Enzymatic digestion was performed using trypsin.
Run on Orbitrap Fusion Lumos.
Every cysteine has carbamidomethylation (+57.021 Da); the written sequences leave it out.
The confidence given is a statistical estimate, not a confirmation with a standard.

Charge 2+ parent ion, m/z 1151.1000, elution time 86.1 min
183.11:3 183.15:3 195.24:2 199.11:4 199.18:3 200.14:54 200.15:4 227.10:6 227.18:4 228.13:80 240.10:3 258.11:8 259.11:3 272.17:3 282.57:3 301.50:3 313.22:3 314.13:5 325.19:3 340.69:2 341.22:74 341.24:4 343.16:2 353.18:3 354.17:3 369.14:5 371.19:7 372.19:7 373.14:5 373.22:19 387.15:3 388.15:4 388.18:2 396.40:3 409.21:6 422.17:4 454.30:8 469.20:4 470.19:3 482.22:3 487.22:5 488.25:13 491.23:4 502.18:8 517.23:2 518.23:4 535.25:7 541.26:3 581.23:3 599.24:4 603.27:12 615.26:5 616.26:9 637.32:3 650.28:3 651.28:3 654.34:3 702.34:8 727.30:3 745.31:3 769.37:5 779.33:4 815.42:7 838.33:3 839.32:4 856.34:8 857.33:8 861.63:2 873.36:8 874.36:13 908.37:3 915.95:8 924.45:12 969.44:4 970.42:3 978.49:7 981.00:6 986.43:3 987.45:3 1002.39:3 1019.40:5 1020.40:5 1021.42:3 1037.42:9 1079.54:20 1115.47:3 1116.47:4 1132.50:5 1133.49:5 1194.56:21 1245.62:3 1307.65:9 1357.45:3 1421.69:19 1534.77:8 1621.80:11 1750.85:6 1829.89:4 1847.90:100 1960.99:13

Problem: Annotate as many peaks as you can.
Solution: 199.11 -> TP internal; 199.18 -> II-CO internal; 200.14 -> a2; 227.10 -> PE internal; 227.18 -> II internal; 228.13 -> b2; 272.17 -> y2; 313.22 -> a3; 314.13 -> PES internal; 341.22 -> b3; 343.16 -> NLD internal; 373.22 -> y3; 454.30 -> b4; 488.25 -> y4; 541.26 -> PESLN internal; 603.27 -> y5; 654.34 -> PESLNL internal; 702.34 -> y6; 815.42 -> y7; 915.95 -> y16-NH3²⁺; 924.45 -> y16²⁺; 978.49 -> y8; 981.00 -> y17²⁺; 1079.54 -> y9; 1194.56 -> y10; 1307.65 -> y11; 1421.69 -> y12; 1534.77 -> y13; 1621.80 -> y14; 1750.85 -> y15; 1829.89 -> y16-H2O; 1847.90 -> y16; 1960.99 -> y17

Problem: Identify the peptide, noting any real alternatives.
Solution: NIILPESLNLDTYLVDDTPR (confident, 99%)